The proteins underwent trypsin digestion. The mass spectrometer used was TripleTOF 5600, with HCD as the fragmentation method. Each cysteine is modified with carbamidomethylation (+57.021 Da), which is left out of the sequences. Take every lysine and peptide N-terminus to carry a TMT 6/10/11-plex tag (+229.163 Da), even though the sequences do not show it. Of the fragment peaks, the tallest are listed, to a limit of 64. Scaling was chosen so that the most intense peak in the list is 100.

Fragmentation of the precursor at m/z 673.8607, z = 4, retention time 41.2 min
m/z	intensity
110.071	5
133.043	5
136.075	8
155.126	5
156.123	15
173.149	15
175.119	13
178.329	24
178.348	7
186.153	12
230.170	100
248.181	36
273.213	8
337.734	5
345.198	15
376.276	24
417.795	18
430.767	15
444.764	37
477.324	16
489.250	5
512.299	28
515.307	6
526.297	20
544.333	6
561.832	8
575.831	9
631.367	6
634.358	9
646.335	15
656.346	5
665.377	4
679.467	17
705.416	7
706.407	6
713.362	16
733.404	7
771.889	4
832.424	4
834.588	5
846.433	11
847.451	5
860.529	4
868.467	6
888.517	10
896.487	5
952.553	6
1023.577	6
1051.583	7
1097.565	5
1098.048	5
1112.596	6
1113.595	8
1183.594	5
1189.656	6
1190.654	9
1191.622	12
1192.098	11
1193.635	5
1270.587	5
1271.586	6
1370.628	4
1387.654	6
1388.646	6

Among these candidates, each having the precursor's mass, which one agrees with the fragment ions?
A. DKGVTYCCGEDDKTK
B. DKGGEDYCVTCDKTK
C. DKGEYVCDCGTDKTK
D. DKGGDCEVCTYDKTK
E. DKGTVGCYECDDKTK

DKGEYVCDCGTDKTK, candidate C. b and y ion matches: 6 for A, 5 for B, 13 for C, 5 for D and 7 for E.

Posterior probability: 0.99
Assignments: {"intact tag": 230.170, "b4 2+": 444.764, "y1": 376.276, "b5 2+": 526.297, "y3 2+": 417.795, "b8 2+": 713.362, "y2": 477.324, "b1": 345.198, "b4": 888.517, "y7 2+": 634.358, "b6 2+": 575.831, "imm Y": 136.075, "b5": 1051.583, "internal KGE": 544.333, "imm C(cam)": 133.043, "y3": 834.588, "y9 2+": 771.889, "a4": 860.529}